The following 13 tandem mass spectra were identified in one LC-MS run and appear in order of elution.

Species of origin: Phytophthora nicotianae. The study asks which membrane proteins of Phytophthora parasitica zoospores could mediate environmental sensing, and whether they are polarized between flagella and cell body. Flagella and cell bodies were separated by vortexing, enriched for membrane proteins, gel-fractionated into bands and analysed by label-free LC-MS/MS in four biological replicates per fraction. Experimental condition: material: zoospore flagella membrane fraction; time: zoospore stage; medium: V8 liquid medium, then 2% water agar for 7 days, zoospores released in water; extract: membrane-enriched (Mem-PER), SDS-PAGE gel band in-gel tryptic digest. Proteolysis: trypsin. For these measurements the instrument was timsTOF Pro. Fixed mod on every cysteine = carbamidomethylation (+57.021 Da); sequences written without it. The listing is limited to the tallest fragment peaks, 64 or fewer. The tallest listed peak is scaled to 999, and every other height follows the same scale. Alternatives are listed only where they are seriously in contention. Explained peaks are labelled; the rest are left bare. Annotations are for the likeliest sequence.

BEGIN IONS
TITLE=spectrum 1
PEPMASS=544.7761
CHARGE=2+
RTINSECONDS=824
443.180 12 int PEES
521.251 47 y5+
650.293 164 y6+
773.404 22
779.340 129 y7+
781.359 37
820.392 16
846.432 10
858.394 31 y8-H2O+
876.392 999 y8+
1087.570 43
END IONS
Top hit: LVPEESMAGR
Assignment confidence: 90%
Modified residues: none
Backbone bonds with an ion: 4 of 9
Precursor neutral mass: 1087.538 Da
Order not shown by the fragments: L1-V2, S6-R10

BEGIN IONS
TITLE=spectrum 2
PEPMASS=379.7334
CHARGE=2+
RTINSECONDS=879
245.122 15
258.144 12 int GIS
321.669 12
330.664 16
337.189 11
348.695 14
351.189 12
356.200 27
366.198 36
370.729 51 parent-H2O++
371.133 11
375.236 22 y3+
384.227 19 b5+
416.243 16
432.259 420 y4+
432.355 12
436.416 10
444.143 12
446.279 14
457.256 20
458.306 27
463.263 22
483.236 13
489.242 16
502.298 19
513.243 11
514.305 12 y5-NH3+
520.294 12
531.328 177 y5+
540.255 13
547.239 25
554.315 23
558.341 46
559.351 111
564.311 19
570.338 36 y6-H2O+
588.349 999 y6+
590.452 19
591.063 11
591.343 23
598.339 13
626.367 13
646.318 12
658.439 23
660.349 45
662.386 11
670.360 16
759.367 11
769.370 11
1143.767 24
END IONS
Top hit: GLGVGISR
Assignment confidence: 98%
Modified residues: none
Backbone bonds with an ion: 4 of 7
Precursor neutral mass: 757.452 Da
Order not shown by the fragments: G1-L2, I6-R8

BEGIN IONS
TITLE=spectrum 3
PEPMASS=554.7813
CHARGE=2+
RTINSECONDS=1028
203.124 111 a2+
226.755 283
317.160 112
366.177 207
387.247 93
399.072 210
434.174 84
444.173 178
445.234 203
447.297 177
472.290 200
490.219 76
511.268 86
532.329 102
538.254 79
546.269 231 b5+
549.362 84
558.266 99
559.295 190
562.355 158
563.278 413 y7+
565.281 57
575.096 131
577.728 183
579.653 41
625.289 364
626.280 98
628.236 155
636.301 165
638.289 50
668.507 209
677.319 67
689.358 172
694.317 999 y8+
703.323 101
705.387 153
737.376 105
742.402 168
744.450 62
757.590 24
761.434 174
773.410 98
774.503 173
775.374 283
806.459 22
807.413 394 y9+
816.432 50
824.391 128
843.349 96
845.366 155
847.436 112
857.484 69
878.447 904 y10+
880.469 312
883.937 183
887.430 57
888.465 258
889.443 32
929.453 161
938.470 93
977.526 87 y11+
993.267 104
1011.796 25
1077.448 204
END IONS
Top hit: MVALMGSSGAGK
Assignment confidence: 90%
Modified residues: none
Backbone bonds with an ion: 5 of 11
Precursor neutral mass: 1107.548 Da
Order not shown by the fragments: G6-K12

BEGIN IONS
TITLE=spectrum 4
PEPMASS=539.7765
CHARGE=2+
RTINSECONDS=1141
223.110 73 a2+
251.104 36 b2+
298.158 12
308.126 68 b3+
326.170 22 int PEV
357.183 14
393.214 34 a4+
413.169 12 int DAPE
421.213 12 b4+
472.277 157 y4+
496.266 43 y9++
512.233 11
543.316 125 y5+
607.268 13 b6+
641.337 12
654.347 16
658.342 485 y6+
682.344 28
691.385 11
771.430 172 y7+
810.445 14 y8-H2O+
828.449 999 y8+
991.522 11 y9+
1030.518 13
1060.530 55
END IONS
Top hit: SYGIDAPEVK
Assignment confidence: 99%
Modified residues: none
Backbone bonds with an ion: 6 of 9
Precursor neutral mass: 1077.538 Da
Order not shown by the fragments: P7-K10

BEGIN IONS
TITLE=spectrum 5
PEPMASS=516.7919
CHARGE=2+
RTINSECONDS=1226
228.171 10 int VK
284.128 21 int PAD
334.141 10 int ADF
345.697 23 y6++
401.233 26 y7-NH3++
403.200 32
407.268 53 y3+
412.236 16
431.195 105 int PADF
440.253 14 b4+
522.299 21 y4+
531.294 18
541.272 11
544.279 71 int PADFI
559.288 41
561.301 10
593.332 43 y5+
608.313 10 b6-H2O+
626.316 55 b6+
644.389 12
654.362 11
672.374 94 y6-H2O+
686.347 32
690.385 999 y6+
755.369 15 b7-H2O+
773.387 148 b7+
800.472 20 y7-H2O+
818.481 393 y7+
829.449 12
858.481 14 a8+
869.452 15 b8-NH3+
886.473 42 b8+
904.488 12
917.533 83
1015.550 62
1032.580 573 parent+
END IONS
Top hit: DVKPADFIK
Assignment confidence: 99%
Modified residues: none
Backbone bonds with an ion: 7 of 8
Precursor neutral mass: 1031.569 Da
Order not shown by the fragments: D1-V2

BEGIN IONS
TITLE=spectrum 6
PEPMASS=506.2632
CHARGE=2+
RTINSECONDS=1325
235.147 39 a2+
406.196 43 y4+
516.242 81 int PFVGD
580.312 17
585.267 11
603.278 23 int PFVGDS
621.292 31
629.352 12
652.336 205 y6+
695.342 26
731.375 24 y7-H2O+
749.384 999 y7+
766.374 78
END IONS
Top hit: YVPFVGDSK
Assignment confidence: 90%
Modified residues: none
Backbone bonds with an ion: 3 of 8
Precursor neutral mass: 1010.512 Da
Order not shown by the fragments: Y1-V2, F4-V5, G6-K9

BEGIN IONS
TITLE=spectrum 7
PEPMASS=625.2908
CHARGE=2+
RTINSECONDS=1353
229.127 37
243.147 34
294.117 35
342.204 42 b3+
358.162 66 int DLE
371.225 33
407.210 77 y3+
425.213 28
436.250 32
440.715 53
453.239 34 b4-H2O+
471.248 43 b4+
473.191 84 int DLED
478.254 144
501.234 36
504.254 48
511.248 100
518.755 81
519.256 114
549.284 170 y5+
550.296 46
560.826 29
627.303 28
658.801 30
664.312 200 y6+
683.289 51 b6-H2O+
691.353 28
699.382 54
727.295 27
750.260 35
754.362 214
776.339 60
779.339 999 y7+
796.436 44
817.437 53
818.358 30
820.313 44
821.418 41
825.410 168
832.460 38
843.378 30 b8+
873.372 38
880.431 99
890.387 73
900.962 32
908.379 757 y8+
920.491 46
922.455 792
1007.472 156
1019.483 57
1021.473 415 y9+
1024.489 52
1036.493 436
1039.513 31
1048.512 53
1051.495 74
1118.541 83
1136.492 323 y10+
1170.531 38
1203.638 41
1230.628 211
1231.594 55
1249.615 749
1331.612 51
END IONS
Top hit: IDLEDDAAMTR
Assignment confidence: 99%
Modified residues: none
Backbone bonds with an ion: 7 of 10
Precursor neutral mass: 1248.567 Da
Order not shown by the fragments: M9-R11

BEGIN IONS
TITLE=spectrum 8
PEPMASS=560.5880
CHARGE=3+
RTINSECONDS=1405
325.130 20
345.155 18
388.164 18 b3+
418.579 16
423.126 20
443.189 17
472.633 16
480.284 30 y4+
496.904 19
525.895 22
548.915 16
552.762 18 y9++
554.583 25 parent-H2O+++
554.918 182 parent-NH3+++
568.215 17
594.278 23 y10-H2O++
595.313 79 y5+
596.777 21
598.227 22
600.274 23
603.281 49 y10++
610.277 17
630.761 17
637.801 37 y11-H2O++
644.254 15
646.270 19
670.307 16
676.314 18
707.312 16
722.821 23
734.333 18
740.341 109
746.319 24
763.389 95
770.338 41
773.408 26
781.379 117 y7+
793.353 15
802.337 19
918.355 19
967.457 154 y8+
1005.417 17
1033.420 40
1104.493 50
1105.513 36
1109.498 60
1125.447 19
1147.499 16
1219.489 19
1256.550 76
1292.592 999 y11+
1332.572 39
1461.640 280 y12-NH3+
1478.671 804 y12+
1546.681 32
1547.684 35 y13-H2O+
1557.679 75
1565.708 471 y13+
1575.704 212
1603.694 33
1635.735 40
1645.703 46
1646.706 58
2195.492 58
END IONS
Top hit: NSWSTHWGEDGYIK
Assignment confidence: 99%
Modified residues: none
Backbone bonds with an ion: 9 of 13
Precursor neutral mass: 1678.742 Da
Order not shown by the fragments: G8-E9, G11-K14

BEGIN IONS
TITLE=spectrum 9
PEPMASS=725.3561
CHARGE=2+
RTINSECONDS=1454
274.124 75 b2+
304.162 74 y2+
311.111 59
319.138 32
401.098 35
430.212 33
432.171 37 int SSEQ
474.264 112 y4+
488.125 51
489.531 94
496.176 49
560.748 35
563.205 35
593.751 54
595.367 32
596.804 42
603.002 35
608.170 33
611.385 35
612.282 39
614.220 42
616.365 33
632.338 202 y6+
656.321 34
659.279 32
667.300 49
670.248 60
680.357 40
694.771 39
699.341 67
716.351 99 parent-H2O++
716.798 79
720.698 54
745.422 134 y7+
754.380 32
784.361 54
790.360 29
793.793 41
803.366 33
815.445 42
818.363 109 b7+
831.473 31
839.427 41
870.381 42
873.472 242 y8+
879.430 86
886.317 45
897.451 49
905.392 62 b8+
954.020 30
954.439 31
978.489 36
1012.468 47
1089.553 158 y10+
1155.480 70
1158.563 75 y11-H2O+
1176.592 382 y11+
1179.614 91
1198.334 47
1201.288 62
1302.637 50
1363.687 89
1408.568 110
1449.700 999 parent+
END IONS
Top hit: SWSSEQLSAAVER
Assignment confidence: 99%
Modified residues: none
Backbone bonds with an ion: 8 of 12
Precursor neutral mass: 1448.698 Da
Order not shown by the fragments: S1-W2, S4-E5, A10-V11, E12-R13

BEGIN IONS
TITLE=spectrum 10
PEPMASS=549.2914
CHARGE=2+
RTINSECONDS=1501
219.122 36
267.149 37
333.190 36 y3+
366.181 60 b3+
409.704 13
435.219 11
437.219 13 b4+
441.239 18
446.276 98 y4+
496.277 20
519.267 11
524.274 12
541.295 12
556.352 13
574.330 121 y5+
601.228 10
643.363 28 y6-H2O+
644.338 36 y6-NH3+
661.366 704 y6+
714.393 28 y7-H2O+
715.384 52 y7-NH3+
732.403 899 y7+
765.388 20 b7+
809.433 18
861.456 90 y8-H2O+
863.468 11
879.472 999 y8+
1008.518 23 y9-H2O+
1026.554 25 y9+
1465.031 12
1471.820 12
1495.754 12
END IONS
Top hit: AFFASQLASR
Assignment confidence: 99%
Modified residues: none
Backbone bonds with an ion: 7 of 9
Precursor neutral mass: 1096.568 Da
Order not shown by the fragments: A8-R10

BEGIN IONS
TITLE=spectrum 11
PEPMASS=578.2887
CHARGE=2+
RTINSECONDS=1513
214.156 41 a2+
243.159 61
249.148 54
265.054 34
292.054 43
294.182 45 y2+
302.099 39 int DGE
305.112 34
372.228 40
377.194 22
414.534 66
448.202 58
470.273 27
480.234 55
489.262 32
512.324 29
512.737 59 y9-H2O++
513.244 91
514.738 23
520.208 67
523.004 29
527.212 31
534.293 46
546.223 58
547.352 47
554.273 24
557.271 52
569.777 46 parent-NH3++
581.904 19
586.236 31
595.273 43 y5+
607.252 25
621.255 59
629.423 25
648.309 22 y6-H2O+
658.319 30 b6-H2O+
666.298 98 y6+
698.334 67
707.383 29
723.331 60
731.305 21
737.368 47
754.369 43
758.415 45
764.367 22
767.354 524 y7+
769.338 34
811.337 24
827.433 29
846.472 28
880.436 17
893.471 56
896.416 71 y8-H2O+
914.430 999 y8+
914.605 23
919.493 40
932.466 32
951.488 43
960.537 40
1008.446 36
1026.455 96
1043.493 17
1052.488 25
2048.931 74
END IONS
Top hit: LQFTADGEFK
Assignment confidence: 99%
Modified residues: none
Backbone bonds with an ion: 5 of 9
Precursor neutral mass: 1154.563 Da
Order not shown by the fragments: L1-Q2, D6-E8, F9-K10

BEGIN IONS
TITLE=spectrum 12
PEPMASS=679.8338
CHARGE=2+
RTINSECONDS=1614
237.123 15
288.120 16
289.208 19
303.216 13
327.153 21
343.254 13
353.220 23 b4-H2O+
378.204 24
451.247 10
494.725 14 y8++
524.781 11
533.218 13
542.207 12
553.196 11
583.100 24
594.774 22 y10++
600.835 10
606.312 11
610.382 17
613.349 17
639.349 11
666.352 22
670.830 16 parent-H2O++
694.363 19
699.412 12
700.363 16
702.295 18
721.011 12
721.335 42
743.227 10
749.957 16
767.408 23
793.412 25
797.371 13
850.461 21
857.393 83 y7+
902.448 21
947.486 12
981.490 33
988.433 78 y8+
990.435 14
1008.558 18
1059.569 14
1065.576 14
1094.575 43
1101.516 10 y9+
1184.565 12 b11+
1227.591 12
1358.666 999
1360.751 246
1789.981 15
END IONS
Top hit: GLSLMHDMGEIR
Assignment confidence: 90%
Modified residues: none
Backbone bonds with an ion: 5 of 11
Precursor neutral mass: 1357.653 Da
Order not shown by the fragments: G1-L2, H6-I11

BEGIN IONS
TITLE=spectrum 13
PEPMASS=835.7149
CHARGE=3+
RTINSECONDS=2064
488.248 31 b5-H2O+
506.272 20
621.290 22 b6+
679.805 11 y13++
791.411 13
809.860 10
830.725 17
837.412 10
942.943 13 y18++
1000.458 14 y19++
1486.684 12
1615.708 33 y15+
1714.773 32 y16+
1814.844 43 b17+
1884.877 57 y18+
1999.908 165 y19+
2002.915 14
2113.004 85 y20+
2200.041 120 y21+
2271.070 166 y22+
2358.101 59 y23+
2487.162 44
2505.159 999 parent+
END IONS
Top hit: FSASIDAVVEQIHAACDGVGTDDK
Assignment confidence: 90%
Modified residues: only the fixed ones
Backbone bonds with an ion: 10 of 23
Precursor neutral mass: 2504.123 Da
Order not shown by the fragments: A7-V8, E10-Q11, I12-D17, G18-K24